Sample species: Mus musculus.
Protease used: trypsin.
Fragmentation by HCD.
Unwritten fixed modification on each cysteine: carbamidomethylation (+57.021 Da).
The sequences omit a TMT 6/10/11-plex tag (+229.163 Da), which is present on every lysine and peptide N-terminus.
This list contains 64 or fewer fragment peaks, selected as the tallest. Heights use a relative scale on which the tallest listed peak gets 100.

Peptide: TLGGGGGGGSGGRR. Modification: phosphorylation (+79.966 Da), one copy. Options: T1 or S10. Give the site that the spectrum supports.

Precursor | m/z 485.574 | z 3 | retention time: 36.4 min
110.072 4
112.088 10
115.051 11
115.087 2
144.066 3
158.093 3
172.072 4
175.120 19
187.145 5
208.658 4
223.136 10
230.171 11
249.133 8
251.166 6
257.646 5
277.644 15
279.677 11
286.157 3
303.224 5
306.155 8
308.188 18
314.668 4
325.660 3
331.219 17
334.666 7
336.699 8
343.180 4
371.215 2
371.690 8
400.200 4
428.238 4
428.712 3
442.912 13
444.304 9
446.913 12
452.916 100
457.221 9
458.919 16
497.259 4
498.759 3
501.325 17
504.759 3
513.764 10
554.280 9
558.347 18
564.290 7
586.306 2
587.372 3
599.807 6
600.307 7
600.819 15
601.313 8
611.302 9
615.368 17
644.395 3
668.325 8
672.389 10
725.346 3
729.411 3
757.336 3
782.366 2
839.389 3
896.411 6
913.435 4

Ion(s) b(3) at 501.325, b(4) at 558.347 and b(5) at 615.368: match for S10, no match for T1. The site is S10, that is, TLGGGGGGGS(ph)GGRR.

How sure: almost certain, 99%
Ions assigned:
112.09	imm. R-NH3
115.05	internal GG
158.09	y(1)-NH3
172.07	internal GGG
175.12	y(1)
223.14	y(4)++
230.17	cleaved tag
257.65	y(5)-H3PO4++
286.16	y(6)-H3PO4++
303.22	a(1)
314.67	y(7)-H3PO4++
331.22	b(1)
343.18	y(8)-H3PO4++
371.22	y(3)-NH3
371.69	y(9)-H3PO4++
400.20	y(10)-H3PO4++
428.24	y(4)-NH3
428.71	y(11)-H3PO4++
444.30	b(2)
452.92	precursor-H3PO4+++
457.22	y(12)-H3PO4++
501.33	b(3)
513.76	y(13)-H3PO4++
558.35	b(4)
587.37	a(5)
615.37	b(5)
644.40	a(6)
672.39	b(6)
729.41	b(7)
913.44	y(12)-H3PO4